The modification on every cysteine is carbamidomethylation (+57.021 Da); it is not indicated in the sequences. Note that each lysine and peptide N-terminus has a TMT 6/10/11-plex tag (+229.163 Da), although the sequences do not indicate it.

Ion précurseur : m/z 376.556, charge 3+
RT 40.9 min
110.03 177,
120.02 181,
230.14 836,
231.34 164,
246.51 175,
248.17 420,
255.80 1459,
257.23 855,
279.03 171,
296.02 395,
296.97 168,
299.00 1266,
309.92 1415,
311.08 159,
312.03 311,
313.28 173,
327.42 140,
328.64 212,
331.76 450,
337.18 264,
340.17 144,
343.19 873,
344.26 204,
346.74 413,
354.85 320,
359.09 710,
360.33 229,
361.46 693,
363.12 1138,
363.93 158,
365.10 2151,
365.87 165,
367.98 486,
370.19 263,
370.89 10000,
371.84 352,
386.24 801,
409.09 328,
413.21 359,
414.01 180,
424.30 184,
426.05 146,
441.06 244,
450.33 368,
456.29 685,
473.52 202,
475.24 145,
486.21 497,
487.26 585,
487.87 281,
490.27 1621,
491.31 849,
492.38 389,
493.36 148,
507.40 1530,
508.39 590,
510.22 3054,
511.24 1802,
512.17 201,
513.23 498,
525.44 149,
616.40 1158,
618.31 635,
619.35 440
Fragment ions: 255.80 y4^2+ | 312.03 y2 | 343.19 b1 | 370.89 parent-H2O^3+ | 413.21 y3 | 490.27 b2 | 510.22 y4 | 618.31 b3
What it could be:
1. LFQPTHR | 90%
Modifications: only the fixed ones
Molecular formula: C49[13C]4H83N14[15N]O12
Matched intensity: 40%
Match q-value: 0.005
Protein: Lactoperoxidase (LPO, P22079)
Location: 538-544
Organism: Homo sapiens
Observed mass: 1126.646 Da

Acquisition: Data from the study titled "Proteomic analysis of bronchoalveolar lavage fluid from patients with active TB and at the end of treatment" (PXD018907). The sample was taken from Homo sapiens. Exploratory study of the host proteome in bronchoalveolar lavage fluid supernatant from tuberculosis patients, comparing active pretreatment TB cases with clinically cured patients at the end of standard 6-month therapy (one of whom later relapsed). All ten patient samples were multiplexed in a single TMT 10-plex set and fractionated into 10 fractions before LC-MS. Sample details: material: bronchoalveolar lavage fluid supernatant; mixed groups: active TB pretreatment and end of treatment in one TMT set; extract: albumin and IgG depleted, C18 StageTip fractionated peptides; fraction: fraction 7. The protease here was trypsin. The instrument in this experiment was Orbitrap Fusion Lumos; ions were fragmented by CID. Fragment m/z values are accurate only to about 0.5.